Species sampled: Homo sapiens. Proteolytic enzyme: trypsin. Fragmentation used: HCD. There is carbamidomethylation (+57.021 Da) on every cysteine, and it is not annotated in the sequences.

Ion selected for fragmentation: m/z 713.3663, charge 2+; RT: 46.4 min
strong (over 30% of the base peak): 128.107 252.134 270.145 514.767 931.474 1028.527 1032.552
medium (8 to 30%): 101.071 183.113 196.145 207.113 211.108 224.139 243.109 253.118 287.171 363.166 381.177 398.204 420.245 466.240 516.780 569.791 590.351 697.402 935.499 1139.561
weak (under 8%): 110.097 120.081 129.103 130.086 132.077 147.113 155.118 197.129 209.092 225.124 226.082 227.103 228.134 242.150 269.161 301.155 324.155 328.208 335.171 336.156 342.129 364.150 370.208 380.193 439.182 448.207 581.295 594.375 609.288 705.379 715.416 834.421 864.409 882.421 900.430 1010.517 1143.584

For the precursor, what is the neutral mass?
The neutral mass is 1424.718 Da, from (m/z − 1.00728) × 2.

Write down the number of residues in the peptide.
Residues: 13.

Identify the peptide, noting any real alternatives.
- [Acetyl]-LNQPPEDGISSVK, confident

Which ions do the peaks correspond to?
101.071 is immonium Q | 128.107 is a1 | 129.103 is y1-H2O | 130.086 is y1-NH3 | 147.113 is y1 | 209.092 is internal PE-H2O | 227.103 is internal PE | 242.150 is a2 | 243.109 is internal NQ | 252.134 is b2-H2O | 253.118 is b2-NH3 | 270.145 is b2 | 324.155 is internal PPE | 342.129 is internal PED | 370.208 is a3 | 380.193 is b3-H2O | 381.177 is b3-NH3 | 398.204 is b3 | 420.245 is y4 | 439.182 is internal PPED | 466.240 is y9²⁺ | 514.767 is y10²⁺ | 569.791 is y11-H2O²⁺ | 590.351 is y6 | 609.288 is internal PPEDGI | 705.379 is y7 | 834.421 is y8 | 931.474 is y9 | 1010.517 is y10-H2O | 1028.527 is y10 | 1139.561 is y11-NH3

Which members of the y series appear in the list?
y1, y4, y6, y7, y8, y9 and y10.